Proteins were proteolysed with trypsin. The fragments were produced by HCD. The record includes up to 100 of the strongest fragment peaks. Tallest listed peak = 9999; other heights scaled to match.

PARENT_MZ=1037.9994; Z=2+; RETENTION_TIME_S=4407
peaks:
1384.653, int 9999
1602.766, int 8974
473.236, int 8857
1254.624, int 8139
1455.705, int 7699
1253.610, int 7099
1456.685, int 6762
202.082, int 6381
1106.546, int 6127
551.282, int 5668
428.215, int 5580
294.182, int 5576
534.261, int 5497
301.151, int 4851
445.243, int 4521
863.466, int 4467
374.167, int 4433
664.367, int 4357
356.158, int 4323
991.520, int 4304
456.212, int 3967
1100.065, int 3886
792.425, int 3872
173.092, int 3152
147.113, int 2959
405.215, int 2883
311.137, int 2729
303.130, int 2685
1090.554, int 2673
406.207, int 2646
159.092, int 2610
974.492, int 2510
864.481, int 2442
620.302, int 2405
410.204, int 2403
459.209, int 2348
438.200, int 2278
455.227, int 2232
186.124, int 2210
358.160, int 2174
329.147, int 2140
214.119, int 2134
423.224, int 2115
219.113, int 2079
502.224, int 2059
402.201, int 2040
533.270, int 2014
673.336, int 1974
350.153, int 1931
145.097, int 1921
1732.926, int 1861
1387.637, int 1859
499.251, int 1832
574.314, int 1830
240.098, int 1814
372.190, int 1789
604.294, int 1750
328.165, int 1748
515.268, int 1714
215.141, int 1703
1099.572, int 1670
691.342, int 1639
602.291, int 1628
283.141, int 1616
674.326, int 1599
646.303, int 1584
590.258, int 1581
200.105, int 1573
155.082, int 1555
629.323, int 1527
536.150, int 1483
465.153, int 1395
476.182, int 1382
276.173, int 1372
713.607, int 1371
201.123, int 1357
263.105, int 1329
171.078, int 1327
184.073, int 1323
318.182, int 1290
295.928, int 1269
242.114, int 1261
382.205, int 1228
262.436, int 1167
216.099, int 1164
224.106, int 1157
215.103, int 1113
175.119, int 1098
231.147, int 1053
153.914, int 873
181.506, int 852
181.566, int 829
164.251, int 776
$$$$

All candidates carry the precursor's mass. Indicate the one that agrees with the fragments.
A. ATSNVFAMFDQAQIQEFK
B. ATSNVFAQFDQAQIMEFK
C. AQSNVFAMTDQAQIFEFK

A, ATSNVFAMFDQAQIQEFK.

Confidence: 99%
Assignments: 147.113: y1 | 294.182: y2 | 423.224: y3 | 551.282: y4 | 664.367: y5 | 792.425: y6 | 863.466: y7 | 991.520: y8 | 1106.546: y9 | 1253.610: y10 | 1384.653: y11 | 1455.705: y12 | 1602.766: y13 | 173.092: b2 | 374.167: b4 | 473.236: b5 | 620.302: b6 | 691.342: b7 | 276.173: y2-H2O | 405.215: y3-H2O | 533.270: y4-H2O | 534.261: y4-NH3 | 974.492: y8-NH3 | 155.082: b2-H2O | 242.114: b3-H2O | 356.158: b4-H2O | 455.227: b5-H2O | 456.212: b5-NH3 | 602.291: b6-H2O | 673.336: b7-H2O | 145.097: a2 | 445.243: a5 | 184.073: int. SN-H2O | 186.124: int. NV-CO | 200.105: int. QA | 202.082: int. SN | 214.119: int. NV | 219.113: int. FA | 263.105: int. FD | 283.141: int. SNV-H2O | 301.151: int. SNV | 303.130: int. TSN | 318.182: int. VFA | 350.153: int. FAM | 402.201: int. TSNV | 499.251: int. QIQE | 1254.624: y10 isotope